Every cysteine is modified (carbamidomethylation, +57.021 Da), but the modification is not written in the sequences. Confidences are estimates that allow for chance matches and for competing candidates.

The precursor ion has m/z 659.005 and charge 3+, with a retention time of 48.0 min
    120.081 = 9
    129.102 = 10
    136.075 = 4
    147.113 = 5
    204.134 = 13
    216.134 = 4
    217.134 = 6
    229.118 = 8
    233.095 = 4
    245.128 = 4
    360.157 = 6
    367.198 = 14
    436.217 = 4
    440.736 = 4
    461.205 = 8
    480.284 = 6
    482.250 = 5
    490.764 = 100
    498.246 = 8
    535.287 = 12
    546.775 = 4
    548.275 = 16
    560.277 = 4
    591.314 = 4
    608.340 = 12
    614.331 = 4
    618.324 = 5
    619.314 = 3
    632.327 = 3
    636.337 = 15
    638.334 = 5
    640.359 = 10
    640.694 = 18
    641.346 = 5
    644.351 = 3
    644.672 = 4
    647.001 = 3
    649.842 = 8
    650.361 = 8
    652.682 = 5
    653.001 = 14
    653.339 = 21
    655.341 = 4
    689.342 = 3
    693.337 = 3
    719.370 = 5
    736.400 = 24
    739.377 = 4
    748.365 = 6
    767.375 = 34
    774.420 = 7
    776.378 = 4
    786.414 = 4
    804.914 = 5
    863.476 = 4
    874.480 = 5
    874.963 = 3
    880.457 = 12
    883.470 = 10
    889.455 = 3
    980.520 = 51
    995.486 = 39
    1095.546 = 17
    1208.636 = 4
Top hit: SKGYVTMLDPFQQIYGK
Match confidence: 99%
Molecular formula: C91H139N21O26S
Calculated mass: 1973.9921 Da
Matched intensity: 82%
Neutral mass: 1973.993 Da
Residues the ladder does not order: S1-K2, G3-Y4
Ion assignments: {"y8^2": 490.764, "y8": 980.520, "b9": 995.486, "b7": 767.375, "y6": 736.400, "p-H2O^3 M+1": 653.339, "y9": 1095.546, "y9^2": 548.275, "b6": 636.337, "y3": 367.198, "p-H2O^3": 653.001, "y2": 204.134, "b5": 535.287, "b8": 880.457, "y5": 608.340, "y7": 883.470, "y1-H2O": 129.102, "Imm-F": 120.081, "int. TMLD": 461.205, "b9^2": 498.246, "int. LD": 229.118, "b13^2": 748.365, "int. MLD": 360.157, "y4": 480.284, "int. PF-CO": 217.134, "b6-H2O": 618.324, "b14^2": 804.914, "y6-NH3": 719.370, "y1": 147.113, "y8-NH3^2": 482.250, "int. PFQQI": 614.331, "y10": 1208.636, "Imm-Y": 136.075, "b2": 216.134, "a7": 739.377, "b4": 436.217, "b10^2": 546.775, "b8^2": 440.736, "int. TM": 233.095, "y5-NH3": 591.314, "int. PF": 245.128, "b6-NH3": 619.314}

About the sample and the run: Recorded for this sample: run type: standard. The experiment used HCD for fragmentation. The peptides are synthetic standards.